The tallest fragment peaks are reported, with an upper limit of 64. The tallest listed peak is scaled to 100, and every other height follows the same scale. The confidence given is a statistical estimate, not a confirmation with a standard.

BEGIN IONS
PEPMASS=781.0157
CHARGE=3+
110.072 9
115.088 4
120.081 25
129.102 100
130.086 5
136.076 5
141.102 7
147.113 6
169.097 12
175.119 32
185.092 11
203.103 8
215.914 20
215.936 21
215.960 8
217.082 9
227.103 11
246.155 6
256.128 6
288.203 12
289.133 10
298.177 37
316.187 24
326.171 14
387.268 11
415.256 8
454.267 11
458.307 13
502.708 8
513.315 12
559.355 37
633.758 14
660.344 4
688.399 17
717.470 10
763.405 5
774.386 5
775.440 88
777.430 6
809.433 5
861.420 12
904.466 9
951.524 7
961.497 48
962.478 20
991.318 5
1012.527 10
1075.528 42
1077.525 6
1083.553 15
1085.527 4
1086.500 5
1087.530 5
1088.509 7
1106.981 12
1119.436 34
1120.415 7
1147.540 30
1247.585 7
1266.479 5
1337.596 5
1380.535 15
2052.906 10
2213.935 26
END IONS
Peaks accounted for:
ion	m/z
y(1)	175.119
y(2)	288.203
y(3)	387.268
y(4)	458.307
y(5)	559.355
y(6)	688.399
y(7)	775.440
y(8)	904.466
y(9)	961.497
y(10)	1075.528
y(18)	2052.906
y(19)^2	1106.981
b(2)	289.133
b(8)^2	502.708
b(9)	1119.436
b(10)^2	633.758
b(11)	1380.535
int. ES	217.082
imm F	120.081
Candidates, best first:
1. KC[+57.0215]AERDEDDFNGESETAVLR 0.99
Mods: carbamidomethylation on C2
Molecular formula: C94H149N29O39S
Precursor error: -1.5 ppm
Bonds covered: 14 of 19
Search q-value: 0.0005
Taxon: Brachypodium distachyon
Measured neutral mass: 2340.025 Da
Stretches of unproven order: A3-D8

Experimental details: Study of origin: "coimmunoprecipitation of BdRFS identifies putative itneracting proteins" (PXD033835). Sample source (organism): Brachypodium distachyon. Recorded for this sample: material: leaf; health: healthy; extract: co-immunoprecipitation eluate, in-gel trypsin digest. Proteins were cut into peptides with trypsin. MS used: Q Exactive HF. Note that fragments of known charge are reported as if singly charged.